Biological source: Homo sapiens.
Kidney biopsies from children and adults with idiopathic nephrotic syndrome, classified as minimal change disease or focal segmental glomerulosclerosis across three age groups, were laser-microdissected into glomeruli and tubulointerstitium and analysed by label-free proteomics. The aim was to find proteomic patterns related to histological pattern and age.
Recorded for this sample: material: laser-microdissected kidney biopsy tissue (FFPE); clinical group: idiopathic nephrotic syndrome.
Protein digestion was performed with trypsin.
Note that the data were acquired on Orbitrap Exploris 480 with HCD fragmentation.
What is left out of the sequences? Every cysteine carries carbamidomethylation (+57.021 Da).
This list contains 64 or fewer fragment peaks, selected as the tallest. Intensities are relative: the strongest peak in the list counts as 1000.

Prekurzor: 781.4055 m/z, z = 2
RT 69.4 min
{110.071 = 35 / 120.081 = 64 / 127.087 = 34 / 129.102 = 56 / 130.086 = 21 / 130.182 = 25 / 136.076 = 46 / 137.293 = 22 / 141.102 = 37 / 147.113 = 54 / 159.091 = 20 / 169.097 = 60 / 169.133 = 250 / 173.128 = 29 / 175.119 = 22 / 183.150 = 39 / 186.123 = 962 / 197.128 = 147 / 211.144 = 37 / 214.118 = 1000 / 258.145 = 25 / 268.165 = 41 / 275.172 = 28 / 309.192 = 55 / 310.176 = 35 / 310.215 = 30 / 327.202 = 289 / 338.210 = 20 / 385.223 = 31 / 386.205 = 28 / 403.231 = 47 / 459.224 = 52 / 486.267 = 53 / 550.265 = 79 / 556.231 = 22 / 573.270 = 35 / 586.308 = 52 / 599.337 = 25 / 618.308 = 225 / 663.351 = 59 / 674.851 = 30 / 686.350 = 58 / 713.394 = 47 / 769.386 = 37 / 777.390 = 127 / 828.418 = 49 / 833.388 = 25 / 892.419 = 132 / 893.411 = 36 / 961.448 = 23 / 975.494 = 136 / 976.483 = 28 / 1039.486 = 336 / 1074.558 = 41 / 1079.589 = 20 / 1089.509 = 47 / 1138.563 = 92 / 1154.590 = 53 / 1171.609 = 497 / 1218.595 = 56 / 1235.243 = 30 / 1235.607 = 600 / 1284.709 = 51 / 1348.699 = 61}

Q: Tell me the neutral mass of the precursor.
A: Neutral mass: 1560.796 Da; formula: (m/z − 1.00728) × 2.

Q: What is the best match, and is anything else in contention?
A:
- NVLPVFDNLM(ox)QQK (99%)

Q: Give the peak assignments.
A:
120.081 immonium F
129.102 y1-H2O
130.086 y1-NH3
147.113 y1
169.133 internal-PV-CO
183.150 internal-LP-CO
186.123 a2
197.128 internal-PV
211.144 internal-LP
214.118 b2
258.145 y2-NH3
275.172 y2
309.192 b3-H2O
310.176 b3-NH3
310.215 internal-VLP
327.202 b3
385.223 y3-H2O
386.205 y3-NH3
403.231 y3
459.224 internal-PVFD
486.267 y4-CH4SO
550.265 y4
573.270 internal-PVFDN
586.308 y10-CH4SO²⁺
618.308 y10²⁺
663.351 y5
674.851 y11²⁺
686.350 internal-PVFDNL
713.394 y6-CH4SO
777.390 y6
828.418 y7-CH4SO
892.419 y7
975.494 y8-CH4SO
1039.486 y8
1074.558 y9-CH4SO
1138.563 y9
1171.609 y10-CH4SO
1218.595 y10-NH3
1235.607 y10
1348.699 y11

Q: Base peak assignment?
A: Ion b2 is the peak at m/z 214.118: the first 2 residues (NV), charge 1+.